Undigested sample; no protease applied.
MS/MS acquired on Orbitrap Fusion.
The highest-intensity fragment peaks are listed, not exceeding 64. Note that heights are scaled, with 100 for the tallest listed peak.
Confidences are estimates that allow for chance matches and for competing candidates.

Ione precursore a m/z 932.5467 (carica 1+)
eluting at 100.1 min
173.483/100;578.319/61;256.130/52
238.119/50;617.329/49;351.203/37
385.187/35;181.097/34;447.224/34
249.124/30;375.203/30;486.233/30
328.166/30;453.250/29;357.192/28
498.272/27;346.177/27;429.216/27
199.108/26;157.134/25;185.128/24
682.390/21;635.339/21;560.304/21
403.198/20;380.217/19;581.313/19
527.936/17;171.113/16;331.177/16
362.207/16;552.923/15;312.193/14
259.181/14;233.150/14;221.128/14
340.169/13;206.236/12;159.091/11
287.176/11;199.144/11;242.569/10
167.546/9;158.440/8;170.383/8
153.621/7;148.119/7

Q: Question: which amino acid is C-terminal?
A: Leucine or isoleucine, L/I.

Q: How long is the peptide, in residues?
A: Peptide length = 9 residues.

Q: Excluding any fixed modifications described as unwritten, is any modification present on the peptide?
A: No, none to report.

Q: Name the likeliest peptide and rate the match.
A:
1. AILGPTFTL - 99%

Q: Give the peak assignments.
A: 157.134 = a(2), 185.128 = b(2), 233.150 = y(2), 238.119 = internal GPT-H2O, 256.130 = internal GPT, 328.166 = internal PTF-H2O, 346.177 = internal PTF, 362.207 = y(3)-H2O, 380.217 = y(3), 403.198 = internal GPTF, 447.224 = internal PTFT, 560.304 = y(5)-H2O, 578.319 = y(5), 617.329 = y(6)-H2O, 635.339 = y(6), 682.390 = b(7)-H2O

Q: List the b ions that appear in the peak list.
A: b2.

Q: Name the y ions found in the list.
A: y2, y3, y5 and y6.

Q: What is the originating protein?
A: 3-hydroxy-3-methylglutaryl-coenzyme A reductase (HMGCR, P04035), residues 162 to 170.